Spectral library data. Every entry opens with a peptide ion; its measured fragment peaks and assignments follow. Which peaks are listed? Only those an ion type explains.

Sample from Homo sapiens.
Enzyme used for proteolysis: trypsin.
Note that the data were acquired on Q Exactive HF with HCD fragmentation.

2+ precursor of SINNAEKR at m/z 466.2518
731.382,"73" <y6>
714.354,"33" <y6-NH3>
617.339,"17" <y5>
600.307,"8" <y5-NH3>
503.298,"12" <y4>
432.258,"8" <y3>
303.214,"19" <y2>
297.157,"12" <b3-H2O>
229.094,"7" <internal NN>
228.135,"30" <internal IN>
201.124,"13" <b2>
175.120,"30" <y1>
173.129,"100" <a2>
158.093,"3" <y1-NH3>
ID confidence: 99%

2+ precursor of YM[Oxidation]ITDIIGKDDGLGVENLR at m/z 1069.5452
1714.909,"13" <y16>
1613.848,"12" <y15>
1498.828,"14" <y14>
1385.745,"55" <y13>
1272.659,"100" <y12>
1255.643,"6" <y12-NH3>
1215.641,"16" <y11>
1087.543,"38" <y10>
1037.550,"34" <p-CH4SO^2>
972.513,"35" <y9>
914.999,"7" <y17^2 13C>
914.498,"6" <y17^2>
857.951,"9" <y16^2>
857.487,"86" <y8>
802.439,"5" <b7-CH4SO>
800.469,"5" <y7>
753.347,"11" <b6>
749.913,"5" <y14^2>
725.355,"8" <a6>
693.378,"5" <y13^2>
689.351,"14" <b6-CH4SO>
687.380,"23" <y6>
640.266,"24" <b5>
622.255,"11" <b5-H2O>
576.267,"17" <b5-CH4SO>
531.293,"13" <y4>
525.237,"6" <b4>
477.201,"7" <internal M[Oxidation]ITD>
443.251,"9" <internal ITDI>
424.191,"17" <b3>
402.247,"16" <y3>
360.192,"8" <b3-CH4SO>
330.167,"19" <internal ITD>
312.155,"5" <internal ITD-H2O>
311.107,"50" <b2>
288.203,"5" <y2>
247.108,"12" <b2-CH4SO>
215.140,"5" <internal IT>
175.120,"16" <y1>
136.076,"18" <imm Y>
ID confidence: 99%